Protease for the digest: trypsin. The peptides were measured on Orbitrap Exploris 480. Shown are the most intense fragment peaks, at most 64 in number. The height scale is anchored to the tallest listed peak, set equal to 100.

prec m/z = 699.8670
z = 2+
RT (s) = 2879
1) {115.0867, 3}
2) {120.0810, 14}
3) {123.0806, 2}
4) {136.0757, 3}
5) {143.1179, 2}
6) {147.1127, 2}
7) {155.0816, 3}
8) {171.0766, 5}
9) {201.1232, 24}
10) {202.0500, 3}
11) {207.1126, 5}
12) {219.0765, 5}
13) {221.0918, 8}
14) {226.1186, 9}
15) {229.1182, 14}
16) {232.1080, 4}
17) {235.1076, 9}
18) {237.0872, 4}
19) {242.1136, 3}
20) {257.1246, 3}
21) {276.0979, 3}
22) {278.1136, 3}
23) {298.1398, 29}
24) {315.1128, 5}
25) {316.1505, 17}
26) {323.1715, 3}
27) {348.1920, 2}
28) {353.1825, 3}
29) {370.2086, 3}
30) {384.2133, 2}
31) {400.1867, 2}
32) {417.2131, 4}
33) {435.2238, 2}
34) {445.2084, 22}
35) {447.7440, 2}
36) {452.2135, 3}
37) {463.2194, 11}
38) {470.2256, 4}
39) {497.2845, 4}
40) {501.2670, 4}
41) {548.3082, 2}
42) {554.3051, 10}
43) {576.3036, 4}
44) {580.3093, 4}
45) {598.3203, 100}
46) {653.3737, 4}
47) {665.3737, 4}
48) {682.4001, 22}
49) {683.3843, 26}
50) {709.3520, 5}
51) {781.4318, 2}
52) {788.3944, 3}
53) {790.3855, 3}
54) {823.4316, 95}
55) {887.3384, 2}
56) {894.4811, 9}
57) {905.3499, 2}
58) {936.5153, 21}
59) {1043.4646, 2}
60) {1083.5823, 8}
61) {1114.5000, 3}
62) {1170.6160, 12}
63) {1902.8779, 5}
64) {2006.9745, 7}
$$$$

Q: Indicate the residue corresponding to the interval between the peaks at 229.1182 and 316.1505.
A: The separation is 87.0323, consistent with serine (S) at residue mass 87.0320.

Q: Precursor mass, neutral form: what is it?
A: With 1.00728 as the proton mass, (m/z − 1.00728) × 2 = 1397.719 Da.

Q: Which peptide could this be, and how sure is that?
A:
- DLSFLPQPPQEK, secure

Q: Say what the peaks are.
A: y1+ +K 147.11, y4+ +PQE 501.27, y5+ +P 598.32, y7+ +PQ 823.43, y8+ +L 936.52, y9+ +F 1083.58, y10+ +S 1170.62, b2+ +DL 229.12, b3+ +S 316.15, b4+ +F 463.22, b5+ +L 576.30, y5-H2O+ 580.31, y6-NH3+ 709.35, b3-H2O+ 298.14, b4-H2O+ 445.21, a2+ 201.12, a4+ 435.22, a5+ 548.31, int(SF-CO) 207.11, int(PQ) 226.12, int(SF) 235.11, int(PQP) 323.17, int(LSF) 348.19, int(PPQE) 452.21, F immonium 120.08

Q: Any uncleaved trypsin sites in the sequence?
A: Missed sites: 0.